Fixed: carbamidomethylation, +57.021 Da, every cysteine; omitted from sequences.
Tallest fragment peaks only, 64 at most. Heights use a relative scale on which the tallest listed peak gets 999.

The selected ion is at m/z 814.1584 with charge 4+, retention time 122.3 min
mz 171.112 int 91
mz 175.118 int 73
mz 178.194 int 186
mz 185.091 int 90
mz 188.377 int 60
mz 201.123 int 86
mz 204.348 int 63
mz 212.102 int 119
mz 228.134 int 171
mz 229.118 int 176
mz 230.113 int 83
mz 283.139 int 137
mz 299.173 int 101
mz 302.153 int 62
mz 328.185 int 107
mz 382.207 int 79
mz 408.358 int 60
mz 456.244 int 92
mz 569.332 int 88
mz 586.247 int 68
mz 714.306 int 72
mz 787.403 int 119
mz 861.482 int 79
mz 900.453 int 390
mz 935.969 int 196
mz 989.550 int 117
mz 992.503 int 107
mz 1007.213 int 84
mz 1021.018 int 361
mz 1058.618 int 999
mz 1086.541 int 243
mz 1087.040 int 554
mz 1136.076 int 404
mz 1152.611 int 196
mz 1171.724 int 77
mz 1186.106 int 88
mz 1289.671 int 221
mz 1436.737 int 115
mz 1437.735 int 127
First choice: GIQTSDPNAVVMGLAPEHFHYQILNQAFR
Chance of being right: 99%
Molecular formula: C146H221N41O42S
Explained intensity: 62%
Bond coverage: 14 of 28
Protein match: Haloacid dehalogenase-like hydrolase domain-containing protein 2 (HDHD2, Q9H0R4)
Position in protein: 104-132
Observed mass: 3252.604 Da
Labelled peaks: 171.112 = b2, 175.118 = y1, 212.102 = PN internal, 228.134 = LN internal, 230.113 = QT internal, 283.139 = PNA internal, 299.173 = b3, 302.153 = MGL internal, 382.207 = b4-H2O, 787.403 = y12^2+, 900.453 = y14^2+, 935.969 = y15^2+, 989.550 = y8, 992.503 = y16^2+, 1021.018 = y17^2+, 1086.541 = y18^2+, 1087.040 = y18^2+ M+1, 1136.076 = y19^2+, 1152.611 = y9, 1289.671 = y10, 1436.737 = y11, 1437.735 = y11 M+1

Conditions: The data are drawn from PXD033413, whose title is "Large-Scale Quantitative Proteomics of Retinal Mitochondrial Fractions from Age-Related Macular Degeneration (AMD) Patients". Organism(s): Homo sapiens. Sample details: material: retinal pigment epithelium, organelle-enriched fraction; clinical group: early AMD (Minnesota Grading System stage 2). Proteolysis: trypsin. Instrument | Orbitrap Fusion Lumos.